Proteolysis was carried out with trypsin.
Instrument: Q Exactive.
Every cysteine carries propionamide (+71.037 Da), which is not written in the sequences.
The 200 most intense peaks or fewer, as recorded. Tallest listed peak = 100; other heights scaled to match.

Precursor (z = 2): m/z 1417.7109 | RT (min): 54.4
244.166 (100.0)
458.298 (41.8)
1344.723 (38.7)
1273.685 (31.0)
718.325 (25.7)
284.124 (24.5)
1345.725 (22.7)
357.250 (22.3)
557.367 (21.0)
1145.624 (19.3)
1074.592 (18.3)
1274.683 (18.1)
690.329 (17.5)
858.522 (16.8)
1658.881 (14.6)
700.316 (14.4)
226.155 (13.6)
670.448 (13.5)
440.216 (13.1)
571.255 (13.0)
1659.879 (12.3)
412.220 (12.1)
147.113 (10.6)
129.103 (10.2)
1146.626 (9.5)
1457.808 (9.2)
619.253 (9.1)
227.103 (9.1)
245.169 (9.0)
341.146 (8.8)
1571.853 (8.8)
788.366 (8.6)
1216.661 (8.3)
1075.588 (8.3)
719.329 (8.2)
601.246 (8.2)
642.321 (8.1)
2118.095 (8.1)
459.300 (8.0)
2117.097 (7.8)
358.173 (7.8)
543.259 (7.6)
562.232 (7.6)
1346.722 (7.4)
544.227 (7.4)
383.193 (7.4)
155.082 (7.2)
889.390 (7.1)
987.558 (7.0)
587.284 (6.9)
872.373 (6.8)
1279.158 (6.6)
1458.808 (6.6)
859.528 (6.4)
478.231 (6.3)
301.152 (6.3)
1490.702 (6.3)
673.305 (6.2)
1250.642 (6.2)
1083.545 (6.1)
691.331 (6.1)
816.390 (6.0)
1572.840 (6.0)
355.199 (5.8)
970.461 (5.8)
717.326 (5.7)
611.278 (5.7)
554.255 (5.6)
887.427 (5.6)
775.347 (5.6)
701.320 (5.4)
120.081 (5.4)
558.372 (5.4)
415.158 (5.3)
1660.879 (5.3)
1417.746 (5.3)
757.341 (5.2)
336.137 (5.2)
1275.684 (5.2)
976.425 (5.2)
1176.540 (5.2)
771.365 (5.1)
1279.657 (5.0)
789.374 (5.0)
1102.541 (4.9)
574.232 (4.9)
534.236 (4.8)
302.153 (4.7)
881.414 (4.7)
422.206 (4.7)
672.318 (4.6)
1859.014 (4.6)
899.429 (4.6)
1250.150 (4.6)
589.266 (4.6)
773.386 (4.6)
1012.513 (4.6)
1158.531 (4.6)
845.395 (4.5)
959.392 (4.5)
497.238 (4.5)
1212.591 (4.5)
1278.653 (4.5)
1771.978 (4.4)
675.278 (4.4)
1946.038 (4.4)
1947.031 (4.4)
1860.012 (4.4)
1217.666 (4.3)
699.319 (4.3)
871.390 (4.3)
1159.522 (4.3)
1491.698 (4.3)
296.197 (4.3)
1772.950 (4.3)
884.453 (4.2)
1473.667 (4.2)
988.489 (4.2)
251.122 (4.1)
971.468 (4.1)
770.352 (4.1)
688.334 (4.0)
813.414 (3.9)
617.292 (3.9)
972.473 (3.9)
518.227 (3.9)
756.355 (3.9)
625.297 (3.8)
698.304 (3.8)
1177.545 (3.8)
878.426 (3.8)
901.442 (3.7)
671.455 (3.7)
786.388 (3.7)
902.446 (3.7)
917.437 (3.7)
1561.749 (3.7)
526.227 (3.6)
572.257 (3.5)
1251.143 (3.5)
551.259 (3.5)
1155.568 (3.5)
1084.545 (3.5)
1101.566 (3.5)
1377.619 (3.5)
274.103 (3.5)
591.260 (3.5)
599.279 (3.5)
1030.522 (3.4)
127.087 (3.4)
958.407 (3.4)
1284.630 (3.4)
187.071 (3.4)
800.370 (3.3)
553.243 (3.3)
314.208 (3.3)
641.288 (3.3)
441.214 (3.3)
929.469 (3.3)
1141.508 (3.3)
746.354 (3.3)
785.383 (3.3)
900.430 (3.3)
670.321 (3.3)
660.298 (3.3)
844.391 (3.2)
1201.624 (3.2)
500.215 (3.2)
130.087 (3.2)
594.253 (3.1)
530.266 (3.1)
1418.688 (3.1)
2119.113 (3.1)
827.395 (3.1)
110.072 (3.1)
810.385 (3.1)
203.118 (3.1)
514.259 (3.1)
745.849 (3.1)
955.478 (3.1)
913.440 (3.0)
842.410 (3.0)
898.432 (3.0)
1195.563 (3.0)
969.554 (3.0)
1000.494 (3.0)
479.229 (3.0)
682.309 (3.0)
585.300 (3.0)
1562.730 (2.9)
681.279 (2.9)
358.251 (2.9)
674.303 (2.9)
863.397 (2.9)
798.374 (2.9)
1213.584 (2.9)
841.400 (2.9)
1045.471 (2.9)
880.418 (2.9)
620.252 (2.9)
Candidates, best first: {"FMGPEGVGNSSLSNIAGAASEGMLVTLPK": 0.99}
PTMs: none; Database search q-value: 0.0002; Observed mass: 2833.407 Da; Order not fixed by the main ion series: F1-M2, G22-M23
Peaks accounted for: imm(F) = 120.081, int(GP-CO) = 127.087, y1-H2O = 129.103, y1-NH3 = 130.087, y1 = 147.113, int(GP) = 155.082, int(EG) = 187.071, y2-H2O = 226.155, int(PE) = 227.103, y2 = 244.166, y2 13C = 245.169, a2 = 251.122, int(SEG) = 274.103, int(GPE) = 284.124, int(LVT-H2O) = 296.197, int(GML) = 302.153, int(LVT) = 314.208, b3 = 336.137, int(GPEG) = 341.146, y3 = 357.250, int(VGNS) = 358.173, y3 13C = 358.251, int(PEGV) = 383.193, int(PEGVG) = 440.216, y4 = 458.298, y4 13C = 459.300, a5 = 534.236, b5-H2O = 544.227, int(PEGVGN) = 554.255, y5 = 557.367, y5 13C = 558.372, b5 = 562.232, a6 = 591.260, b6-H2O = 601.246, b6 = 619.253, b6 13C = 620.252, y6 = 670.448, y6 13C = 671.455, a7 = 690.329, a7 13C = 691.331, b7-H2O = 700.316, b7-H2O 13C = 701.320, b7 = 718.325, b7 13C = 719.329, b8-H2O = 757.341, b8 = 775.347, y8 = 858.522, y8 13C = 859.528, b9-H2O = 871.390, b9-NH3 = 872.373, b9 = 889.390, b10-H2O = 958.407, b10-NH3 = 959.392, y9-H2O = 969.554, b10 = 976.425, y9 = 987.558, y10 = 1074.592, y10 13C = 1075.588, y11 = 1145.624, y11 13C = 1146.626, b12-H2O = 1158.531, b12 = 1176.540, b12 13C = 1177.545, y25++ = 1201.624, y12 = 1216.661, y12 13C = 1217.666, y26++ = 1250.150, y26++ 13C = 1250.642, y26++ 13C2 = 1251.143, y13 = 1273.685, y13 13C = 1274.683, y13 13C2 = 1275.684, y27++ = 1278.653, y27++ 13C = 1279.158, y27++ 13C2 = 1279.657, y14 = 1344.723, y14 13C = 1345.725, y14 13C2 = 1346.722, b14 = 1377.619, y15 = 1457.808, y15 13C = 1458.808, b15-NH3 = 1473.667, b15 = 1490.702, b15 13C = 1491.698, b16 = 1561.749, y16 = 1571.853, y17 = 1658.881, y17 13C = 1659.879, y17 13C2 = 1660.879, y18 = 1771.978, y19 = 1859.014, y19 13C = 1860.012, y20 = 1946.038, y20 13C = 1947.031, y22 = 2117.097, y22 13C = 2118.095, y22 13C2 = 2119.113